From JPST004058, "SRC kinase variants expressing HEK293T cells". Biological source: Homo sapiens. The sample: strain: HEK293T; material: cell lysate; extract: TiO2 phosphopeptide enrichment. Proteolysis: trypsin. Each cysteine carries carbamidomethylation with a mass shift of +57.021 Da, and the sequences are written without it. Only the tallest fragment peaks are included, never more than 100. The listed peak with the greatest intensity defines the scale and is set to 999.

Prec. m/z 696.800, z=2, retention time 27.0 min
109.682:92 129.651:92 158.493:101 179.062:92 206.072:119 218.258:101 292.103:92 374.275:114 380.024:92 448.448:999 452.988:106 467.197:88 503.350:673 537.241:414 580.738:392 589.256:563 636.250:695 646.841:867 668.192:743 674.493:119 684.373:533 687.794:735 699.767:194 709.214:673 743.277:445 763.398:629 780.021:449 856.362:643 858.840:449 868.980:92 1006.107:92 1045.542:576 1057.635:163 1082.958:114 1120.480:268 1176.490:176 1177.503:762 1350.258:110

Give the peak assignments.
* 537.241 = y4
* 763.398 = y6
* 1120.480 = y8
* 1177.503 = y9
* 589.256 = y9(2+)
* 743.277 = b6
* 856.362 = b7
* 580.738 = y9-NH3(2+)
* 687.794 = p-H2O(2+)

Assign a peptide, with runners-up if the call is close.
SQGNY[+79.9663]LLECTK, 0.99

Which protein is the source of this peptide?
Nesprin-2 (SYNE2, Q8WXH0), residues 2204 to 2214.

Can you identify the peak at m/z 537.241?
The annotation at m/z 537.241 is y4, which stands for the last 4 residues (ECTK), charge 1+.

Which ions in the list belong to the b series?
b6 and b7.

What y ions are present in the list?
y4, y6, y8 and y9.